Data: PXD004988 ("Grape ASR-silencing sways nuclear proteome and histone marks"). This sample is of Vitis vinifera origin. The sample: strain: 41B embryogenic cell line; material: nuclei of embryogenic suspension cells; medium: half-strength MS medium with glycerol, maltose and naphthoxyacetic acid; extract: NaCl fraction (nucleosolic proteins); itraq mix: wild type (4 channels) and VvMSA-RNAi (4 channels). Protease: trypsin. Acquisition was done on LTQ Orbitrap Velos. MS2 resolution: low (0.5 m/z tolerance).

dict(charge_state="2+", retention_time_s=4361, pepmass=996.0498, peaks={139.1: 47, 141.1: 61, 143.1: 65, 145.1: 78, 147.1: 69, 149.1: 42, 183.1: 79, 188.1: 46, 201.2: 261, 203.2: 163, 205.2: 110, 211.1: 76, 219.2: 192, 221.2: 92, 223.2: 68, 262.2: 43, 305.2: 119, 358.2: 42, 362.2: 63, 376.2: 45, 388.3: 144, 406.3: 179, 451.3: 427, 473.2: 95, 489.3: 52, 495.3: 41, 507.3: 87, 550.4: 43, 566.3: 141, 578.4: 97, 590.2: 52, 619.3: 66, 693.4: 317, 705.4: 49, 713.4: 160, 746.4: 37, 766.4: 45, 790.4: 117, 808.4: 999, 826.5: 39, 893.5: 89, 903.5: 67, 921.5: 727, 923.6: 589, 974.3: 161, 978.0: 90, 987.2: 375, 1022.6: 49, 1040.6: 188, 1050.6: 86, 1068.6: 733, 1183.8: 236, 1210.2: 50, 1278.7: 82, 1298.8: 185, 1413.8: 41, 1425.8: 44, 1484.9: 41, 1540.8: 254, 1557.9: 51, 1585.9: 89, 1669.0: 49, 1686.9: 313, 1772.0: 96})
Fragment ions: 451.3 -> y_1+, 566.3 -> y_2+, 713.4 -> y_3+, 826.5 -> y_4+, 923.6 -> y_5+, 1183.8 -> y_7+, 1298.8 -> y_8+, 1413.8 -> y_9+, 1484.9 -> y_10+, 1585.9 -> y_11+, 406.3 -> b_1+, 507.3 -> b_2+, 578.4 -> b_3+, 693.4 -> b_4+, 808.4 -> b_5+, 921.5 -> b_6+, 1068.6 -> b_7+, 1278.7 -> b_9+, 1425.8 -> b_10+, 1540.8 -> b_11+, 489.3 -> b_2-H2O+, 790.4 -> b_5-H2O+, 903.5 -> b_6-H2O+, 1050.6 -> b_7-H2O+, 550.4 -> a_3+, 893.5 -> a_6+, 1040.6 -> a_7+, 987.2 -> precursor-H2O++
Match: (itraq8)-TTADDLFPLFDK(itraq8) [very strong]
PTMs: an iTRAQ 8-plex tag on the N-terminus and an iTRAQ 8-plex tag on K12; Mass error: -1.1 ppm; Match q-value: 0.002; Precursor neutral mass: 1990.085 Da; Order not shown by the fragments: none